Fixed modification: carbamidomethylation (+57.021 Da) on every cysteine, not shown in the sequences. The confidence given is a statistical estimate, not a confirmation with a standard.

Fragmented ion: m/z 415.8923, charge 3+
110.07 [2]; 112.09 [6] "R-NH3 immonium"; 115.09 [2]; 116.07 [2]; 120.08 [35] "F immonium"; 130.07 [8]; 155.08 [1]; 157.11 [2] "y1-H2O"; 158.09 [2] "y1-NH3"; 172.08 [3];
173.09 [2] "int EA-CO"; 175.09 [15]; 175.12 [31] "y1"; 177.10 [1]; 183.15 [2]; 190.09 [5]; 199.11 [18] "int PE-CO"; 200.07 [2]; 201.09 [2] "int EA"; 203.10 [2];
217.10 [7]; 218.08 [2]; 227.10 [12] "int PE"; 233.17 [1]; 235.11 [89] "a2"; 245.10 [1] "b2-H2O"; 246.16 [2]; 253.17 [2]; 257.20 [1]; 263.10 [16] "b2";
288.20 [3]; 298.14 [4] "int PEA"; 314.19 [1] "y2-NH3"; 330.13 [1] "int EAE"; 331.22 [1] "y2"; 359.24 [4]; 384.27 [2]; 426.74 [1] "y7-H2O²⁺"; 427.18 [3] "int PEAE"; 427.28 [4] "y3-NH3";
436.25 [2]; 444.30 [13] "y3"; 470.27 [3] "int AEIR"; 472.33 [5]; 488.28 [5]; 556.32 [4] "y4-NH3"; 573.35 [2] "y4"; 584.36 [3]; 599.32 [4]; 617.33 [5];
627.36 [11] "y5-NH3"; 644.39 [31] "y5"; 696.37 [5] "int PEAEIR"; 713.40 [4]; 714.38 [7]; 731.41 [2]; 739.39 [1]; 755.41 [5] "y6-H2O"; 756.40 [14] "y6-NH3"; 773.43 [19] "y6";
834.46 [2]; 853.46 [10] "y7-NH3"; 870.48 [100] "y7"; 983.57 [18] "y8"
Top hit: DFLPEAEIRR (confidence 0.99)
Modifications: none; Molecular formula: C55H88N16O17; Theoretical neutral mass: 1244.6513 Da; Cleavages seen: 8 of 9; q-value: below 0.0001; From protein: Histidine--tRNA ligase (hisS, A0AAE6M688); Precursor neutral mass: 1244.655 Da

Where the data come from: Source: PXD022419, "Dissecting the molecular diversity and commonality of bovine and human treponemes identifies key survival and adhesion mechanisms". Conditions of this sample: material: cell pellet. Proteins were proteolysed with trypsin. The instrument in this experiment was Q Exactive.